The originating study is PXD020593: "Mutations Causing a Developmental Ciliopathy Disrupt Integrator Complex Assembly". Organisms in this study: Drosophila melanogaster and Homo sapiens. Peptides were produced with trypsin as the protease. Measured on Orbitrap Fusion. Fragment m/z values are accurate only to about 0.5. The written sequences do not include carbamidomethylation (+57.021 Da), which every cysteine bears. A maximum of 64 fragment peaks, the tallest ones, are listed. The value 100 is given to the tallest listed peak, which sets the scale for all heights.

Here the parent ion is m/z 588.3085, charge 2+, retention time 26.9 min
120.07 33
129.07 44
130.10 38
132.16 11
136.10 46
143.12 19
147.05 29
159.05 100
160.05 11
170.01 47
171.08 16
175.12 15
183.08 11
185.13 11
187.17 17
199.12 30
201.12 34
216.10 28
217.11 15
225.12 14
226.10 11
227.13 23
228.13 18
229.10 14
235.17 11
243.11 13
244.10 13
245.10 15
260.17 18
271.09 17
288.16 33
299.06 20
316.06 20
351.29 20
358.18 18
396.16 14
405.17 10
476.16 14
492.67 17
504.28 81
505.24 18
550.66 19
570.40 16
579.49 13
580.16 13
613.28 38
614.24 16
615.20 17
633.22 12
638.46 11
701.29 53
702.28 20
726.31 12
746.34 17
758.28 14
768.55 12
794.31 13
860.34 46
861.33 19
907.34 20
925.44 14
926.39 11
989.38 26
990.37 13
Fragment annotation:
immonium F 120.07
y1-H2O 129.07
y1 147.05
y2-NH3 243.11
y2 260.17
a2 288.16
b2 316.06
y4 504.28
y4 isotope 505.24
prec-H2O++ 579.49
y5 633.22
y6 746.34
y7 860.34
y7 isotope 861.33
y8 989.38
y8 isotope 990.37
Interpretation: WENLEPFLK - 99%
Mods: none; Elemental formula: C57H82N12O15; Matched intensity: 30%; Bonds covered: 7 of 8; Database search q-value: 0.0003; Protein: RNA helicase (mahe, Q9W3M7); Protein's organism: Drosophila melanogaster; Measured neutral mass: 1174.602 Da; Order not fixed by the main ion series: P6-F7